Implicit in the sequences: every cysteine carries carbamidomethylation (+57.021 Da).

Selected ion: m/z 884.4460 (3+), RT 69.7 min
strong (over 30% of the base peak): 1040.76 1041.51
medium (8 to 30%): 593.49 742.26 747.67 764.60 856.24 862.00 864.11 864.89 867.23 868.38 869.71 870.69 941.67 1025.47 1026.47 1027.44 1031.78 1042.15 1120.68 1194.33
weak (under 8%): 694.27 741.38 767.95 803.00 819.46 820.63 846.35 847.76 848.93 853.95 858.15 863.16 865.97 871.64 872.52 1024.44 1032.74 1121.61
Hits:
- YTFCPTGSPIPVMKDNDVIEVLR - 90%
Modified residues: only the fixed ones
Chemical formula: C118H187N29O36S2
Monoisotopic mass: 2650.3135 Da
Intensity explained: 38%
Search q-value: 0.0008
From protein: Bis(monoacylglycero)phosphate synthase CLN5 (Cln5, Q3UMW8)
Species: Mus musculus
Ion assignments: {"y19^3+": 694.27, "y20^3+": 747.67, "y13^2+": 764.60, "y15^2+": 869.71, "y17^2+": 941.67, "y19-H2O^2+": 1031.78, "y19^2+": 1040.76, "y20^2+": 1120.68, "y21^2+": 1194.33}

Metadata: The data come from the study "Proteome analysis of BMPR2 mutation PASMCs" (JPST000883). Taxonomy: Mus musculus. Sample conditions: material: pulmonary artery smooth muscle cells; treatment: hypoxia. Digestion: trypsin. For these measurements the instrument was Orbitrap Fusion ETD. Fragment m/z values are accurate only to about 0.5.